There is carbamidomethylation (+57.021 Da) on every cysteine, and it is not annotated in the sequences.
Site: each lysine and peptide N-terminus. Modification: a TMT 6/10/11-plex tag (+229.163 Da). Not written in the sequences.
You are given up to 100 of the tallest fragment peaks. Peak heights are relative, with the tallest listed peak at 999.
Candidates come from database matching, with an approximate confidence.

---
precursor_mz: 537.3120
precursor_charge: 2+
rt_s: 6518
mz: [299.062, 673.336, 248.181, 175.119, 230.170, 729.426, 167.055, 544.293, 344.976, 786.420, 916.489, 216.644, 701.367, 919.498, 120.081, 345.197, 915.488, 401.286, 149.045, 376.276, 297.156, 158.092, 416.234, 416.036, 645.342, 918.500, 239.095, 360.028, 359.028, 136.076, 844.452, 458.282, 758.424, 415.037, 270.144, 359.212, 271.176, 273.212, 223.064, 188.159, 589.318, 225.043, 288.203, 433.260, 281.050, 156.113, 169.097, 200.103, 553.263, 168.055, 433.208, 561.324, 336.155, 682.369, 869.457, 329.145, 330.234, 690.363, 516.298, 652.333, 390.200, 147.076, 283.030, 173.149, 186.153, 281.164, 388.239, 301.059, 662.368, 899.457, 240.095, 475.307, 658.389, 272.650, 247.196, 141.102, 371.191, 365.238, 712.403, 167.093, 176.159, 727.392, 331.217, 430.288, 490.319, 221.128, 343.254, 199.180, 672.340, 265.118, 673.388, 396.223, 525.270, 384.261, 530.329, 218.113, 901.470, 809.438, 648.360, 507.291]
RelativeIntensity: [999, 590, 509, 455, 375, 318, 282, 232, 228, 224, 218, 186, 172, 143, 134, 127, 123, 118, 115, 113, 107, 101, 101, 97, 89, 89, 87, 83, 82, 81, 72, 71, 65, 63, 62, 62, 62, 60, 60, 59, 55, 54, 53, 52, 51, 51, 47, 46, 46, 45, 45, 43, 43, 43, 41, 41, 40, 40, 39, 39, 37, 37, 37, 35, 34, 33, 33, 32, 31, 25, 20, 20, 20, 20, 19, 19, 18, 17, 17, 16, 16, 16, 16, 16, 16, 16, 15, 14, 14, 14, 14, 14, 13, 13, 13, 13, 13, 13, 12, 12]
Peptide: DAQELLR
Est. probability: 0.75
Lower-ranked matches: DAQEIIR (confidence 0.15)
Measured neutral mass: 1072.609 Da
Annotated peaks for the first candidate: 158.092: y1-NH3+, 175.119: y1+, 230.170: intact tag, 271.176: y2-NH3+, 288.203: y2+, 329.145: int AQE, 345.197: b1+, 371.191: int QEL, 384.261: y3-NH3+, 388.239: a2+, 401.286: y3+, 416.234: b2+, 516.298: a3+, 530.329: y4+, 544.293: b3+, 645.342: a4+, 658.389: y5+, 673.336: b4+, 712.403: y6-NH3+, 729.426: y6+, 758.424: a5+, 786.420: b5+

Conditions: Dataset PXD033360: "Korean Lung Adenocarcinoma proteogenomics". Material from Homo sapiens was analysed. Experimental condition: material: lung tissue; clinical group: never-smoker lung adenocarcinoma without EGFR or ALK alteration; extract: tryptic peptides, high-pH reversed-phase fraction, global proteome; fraction: 3. Proteolysis was carried out with trypsin. Acquired on Q Exactive with HCD.